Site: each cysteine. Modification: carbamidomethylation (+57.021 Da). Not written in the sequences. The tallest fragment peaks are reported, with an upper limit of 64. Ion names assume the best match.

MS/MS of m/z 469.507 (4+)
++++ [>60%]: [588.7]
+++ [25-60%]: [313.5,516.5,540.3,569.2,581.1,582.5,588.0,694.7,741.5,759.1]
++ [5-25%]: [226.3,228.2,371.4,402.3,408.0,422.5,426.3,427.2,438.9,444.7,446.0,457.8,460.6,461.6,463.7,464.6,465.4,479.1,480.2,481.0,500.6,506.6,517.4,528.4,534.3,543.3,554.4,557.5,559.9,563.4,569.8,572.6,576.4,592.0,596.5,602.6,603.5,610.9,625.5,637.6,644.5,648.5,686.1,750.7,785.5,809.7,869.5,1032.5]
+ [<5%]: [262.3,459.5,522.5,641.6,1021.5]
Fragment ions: 371.4 (y7 2+), 402.3 (y3), 422.5 (b8 2+), 459.5 (y4), 463.7 (y12 3+), 465.4 (parent-H2O 4+), 506.6 (y13 3+), 516.5 (y5), 517.4 (y5 iso1), 540.3 (y14 3+), 581.1 (y10 2+), 588.0 (y16 3+), 637.6 (y11 2+), 644.5 (y6), 694.7 (y12 2+), 741.5 (y7), 759.1 (y13 2+), 809.7 (y14 2+), 869.5 (y8), 1032.5 (y9)
Likeliest peptide: IGSTENIKYQPKGGQVR (confidence 99%)
Formula: C81H135N25O26 | Theoretical neutral mass: 1874.0010 Da | Cleavages seen: 13 of 16 | Protein match: Microtubule-associated protein (MAP2, A0A6J0SJ26) | Location: 1801-1817

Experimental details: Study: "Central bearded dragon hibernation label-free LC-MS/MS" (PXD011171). The biological source of the sample is Pogona vitticeps. The protein sample was treated with trypsin for digestion. MS used: Orbitrap Fusion Lumos. MS2 resolution: low (0.5 m/z tolerance).